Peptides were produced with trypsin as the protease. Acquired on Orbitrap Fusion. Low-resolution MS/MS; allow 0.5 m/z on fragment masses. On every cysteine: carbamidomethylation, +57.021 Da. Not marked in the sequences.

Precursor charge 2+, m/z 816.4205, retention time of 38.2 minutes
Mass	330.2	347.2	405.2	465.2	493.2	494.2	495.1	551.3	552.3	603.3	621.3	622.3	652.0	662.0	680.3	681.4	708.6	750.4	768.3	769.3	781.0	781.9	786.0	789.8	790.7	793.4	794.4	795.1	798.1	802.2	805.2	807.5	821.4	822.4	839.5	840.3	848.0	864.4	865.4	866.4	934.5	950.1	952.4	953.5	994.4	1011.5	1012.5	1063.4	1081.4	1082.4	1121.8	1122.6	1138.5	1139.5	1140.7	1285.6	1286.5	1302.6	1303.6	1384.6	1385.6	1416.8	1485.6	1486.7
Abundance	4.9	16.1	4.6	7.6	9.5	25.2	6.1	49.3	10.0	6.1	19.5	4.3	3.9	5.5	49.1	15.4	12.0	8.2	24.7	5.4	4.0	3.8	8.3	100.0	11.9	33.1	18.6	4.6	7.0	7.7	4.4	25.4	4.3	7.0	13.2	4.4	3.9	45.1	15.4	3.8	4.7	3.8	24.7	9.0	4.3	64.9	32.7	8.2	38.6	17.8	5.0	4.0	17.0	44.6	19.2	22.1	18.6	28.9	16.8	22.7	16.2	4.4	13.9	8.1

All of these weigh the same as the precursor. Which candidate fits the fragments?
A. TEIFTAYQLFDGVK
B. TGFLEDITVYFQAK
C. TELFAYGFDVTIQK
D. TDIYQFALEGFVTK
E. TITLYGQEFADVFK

D
Matched b and y ions by option: 1 for A, 4 for B, 1 for C, 22 for D and 1 for E.

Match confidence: 99%
Identified fragments:
y3 347.2
a4 465.2
b4 493.2
y4 494.2
y4 M+1 495.1
y5 551.3
y5 M+1 552.3
b5-H2O 603.3
b5 621.3
b5 M+1 622.3
y11²⁺ 652.0
y6 680.3
y6 M+1 681.4
y12²⁺ 708.6
b6-H2O 750.4
b6 768.3
b6 M+1 769.3
y7 793.4
y7 M+1 794.4
precursor-H2O²⁺ 807.5
b7-H2O 821.4
b7-NH3 822.4
y8 864.4
y8 M+1 865.4
b8-H2O 934.5
b8 952.4
b8 M+1 953.5
y9-NH3 994.4
y9 1011.5
y9 M+1 1012.5
b9-H2O 1063.4
b9 1081.4
b9 M+1 1082.4
b10 1138.5
y10 1139.5
y10 M+1 1140.7
b11 1285.6
b11 M+1 1286.5
y11 1302.6
y11 M+1 1303.6
b12 1384.6
b12 M+1 1385.6
b13 1485.6
b13 M+1 1486.7